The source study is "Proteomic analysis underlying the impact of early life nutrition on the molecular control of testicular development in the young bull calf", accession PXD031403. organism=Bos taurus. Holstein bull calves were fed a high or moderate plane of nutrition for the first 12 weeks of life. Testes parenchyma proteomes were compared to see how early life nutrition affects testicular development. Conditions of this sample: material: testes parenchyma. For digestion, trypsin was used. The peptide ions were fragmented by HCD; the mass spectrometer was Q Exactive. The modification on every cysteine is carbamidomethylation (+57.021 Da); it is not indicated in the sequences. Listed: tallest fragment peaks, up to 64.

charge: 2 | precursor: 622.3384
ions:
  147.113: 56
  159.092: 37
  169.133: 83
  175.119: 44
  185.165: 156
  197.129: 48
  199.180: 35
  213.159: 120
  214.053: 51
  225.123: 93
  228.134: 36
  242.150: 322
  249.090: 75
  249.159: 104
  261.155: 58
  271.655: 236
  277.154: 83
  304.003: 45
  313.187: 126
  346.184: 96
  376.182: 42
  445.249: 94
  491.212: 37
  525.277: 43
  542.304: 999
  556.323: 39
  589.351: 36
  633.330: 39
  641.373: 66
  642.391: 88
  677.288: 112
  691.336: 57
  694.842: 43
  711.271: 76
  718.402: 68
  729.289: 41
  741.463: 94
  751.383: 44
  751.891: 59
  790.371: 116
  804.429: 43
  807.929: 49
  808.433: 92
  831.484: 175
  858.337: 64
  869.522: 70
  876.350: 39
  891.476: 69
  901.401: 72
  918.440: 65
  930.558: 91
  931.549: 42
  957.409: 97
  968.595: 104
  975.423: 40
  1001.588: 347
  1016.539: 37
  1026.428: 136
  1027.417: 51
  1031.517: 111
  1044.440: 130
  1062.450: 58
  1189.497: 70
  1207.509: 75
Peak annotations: 147.113 is y(1), 376.182 is y(3), 491.212 is y(4), 677.288 is y(5), 790.371 is y(6), 1031.517 is y(8), 213.159 is b(2), 901.401 is y(7)-NH3, 185.165 is a(2), 159.092 is Imm-W
Best match: LVIQIWDNDK
Confidence: probable
Formula: C57H90N14O17
Calculated mass: 1242.6608 Da
Matched intensity: 14%
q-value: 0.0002